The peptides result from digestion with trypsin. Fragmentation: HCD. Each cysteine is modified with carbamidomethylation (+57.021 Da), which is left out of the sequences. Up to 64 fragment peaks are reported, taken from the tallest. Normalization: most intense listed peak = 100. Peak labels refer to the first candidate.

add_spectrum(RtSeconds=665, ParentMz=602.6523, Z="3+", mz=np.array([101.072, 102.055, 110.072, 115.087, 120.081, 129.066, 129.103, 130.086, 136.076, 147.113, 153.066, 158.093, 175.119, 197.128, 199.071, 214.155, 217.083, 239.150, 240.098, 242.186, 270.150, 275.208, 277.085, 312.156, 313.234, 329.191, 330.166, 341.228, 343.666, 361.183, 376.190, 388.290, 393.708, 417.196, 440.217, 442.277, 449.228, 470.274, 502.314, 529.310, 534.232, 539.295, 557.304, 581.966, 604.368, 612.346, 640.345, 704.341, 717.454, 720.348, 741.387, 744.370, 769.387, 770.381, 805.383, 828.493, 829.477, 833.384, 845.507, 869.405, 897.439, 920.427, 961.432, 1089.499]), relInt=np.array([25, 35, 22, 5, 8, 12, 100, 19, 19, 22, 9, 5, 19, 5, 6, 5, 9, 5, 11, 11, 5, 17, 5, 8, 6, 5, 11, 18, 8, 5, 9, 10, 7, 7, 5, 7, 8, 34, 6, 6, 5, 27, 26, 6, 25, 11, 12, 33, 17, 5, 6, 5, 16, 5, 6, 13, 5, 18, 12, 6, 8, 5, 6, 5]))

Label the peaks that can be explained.
y1	147.113
y2	275.208
y3	388.290
y5	604.368
y6	717.454
y7	845.507
b3	341.228
b4	470.274
b5	557.304
b6	704.341
b7	833.384
b7^2+	417.196
b8	961.432
b9	1089.499
y1-H2O	129.103
y1-NH3	130.086
y7-NH3	828.493
b5-H2O	539.295
b5-H2O^2+	270.150
b6-CH4SO	640.345
b6-H2O^2+	343.666
b7-CH4SO	769.387
b8-CH4SO	897.439
a3	313.234
a4	442.277
a5	529.310
a7	805.383
int. IES-H2O	312.156
int. IES	330.166
imm Q	101.072
imm E	102.055

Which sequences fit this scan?
#1 RAIESM(ox)EQQLSELKK [99%]